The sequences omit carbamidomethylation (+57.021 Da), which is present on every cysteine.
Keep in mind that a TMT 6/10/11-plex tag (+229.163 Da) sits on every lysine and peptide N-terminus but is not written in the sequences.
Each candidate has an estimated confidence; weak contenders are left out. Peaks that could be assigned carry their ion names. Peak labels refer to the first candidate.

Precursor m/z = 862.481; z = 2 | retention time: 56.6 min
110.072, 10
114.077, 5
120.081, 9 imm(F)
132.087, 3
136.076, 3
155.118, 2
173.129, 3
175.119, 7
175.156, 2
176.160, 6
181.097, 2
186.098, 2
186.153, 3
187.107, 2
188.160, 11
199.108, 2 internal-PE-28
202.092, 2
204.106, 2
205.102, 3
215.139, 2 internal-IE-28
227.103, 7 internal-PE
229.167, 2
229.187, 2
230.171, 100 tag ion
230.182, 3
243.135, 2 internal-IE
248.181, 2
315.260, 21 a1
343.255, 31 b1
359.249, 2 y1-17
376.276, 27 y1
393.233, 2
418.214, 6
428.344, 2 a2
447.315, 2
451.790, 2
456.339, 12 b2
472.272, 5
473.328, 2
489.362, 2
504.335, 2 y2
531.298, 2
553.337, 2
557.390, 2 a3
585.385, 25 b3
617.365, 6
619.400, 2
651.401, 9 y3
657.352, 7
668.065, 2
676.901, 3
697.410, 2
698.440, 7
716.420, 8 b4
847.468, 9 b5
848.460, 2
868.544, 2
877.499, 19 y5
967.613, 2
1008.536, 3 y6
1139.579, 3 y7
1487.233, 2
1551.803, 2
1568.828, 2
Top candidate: IIEMMPEFQK
How sure: confident, 99%
Modified residues: only the fixed ones | Theoretical neutral mass: 1722.9454 Da | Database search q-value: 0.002 | Protein match: Cytosolic 5'-nucleotidase 3A (Nt5c3a, Q9D020) | Location: 43-52 | Measured neutral mass: 1722.947 Da | Stretches of unproven order: P6-E7

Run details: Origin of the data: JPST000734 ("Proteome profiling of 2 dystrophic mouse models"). The biological material was derived from Mus musculus. Proteolysis: trypsin. Peptides were fragmented with HCD and the spectra were recorded on Q Exactive.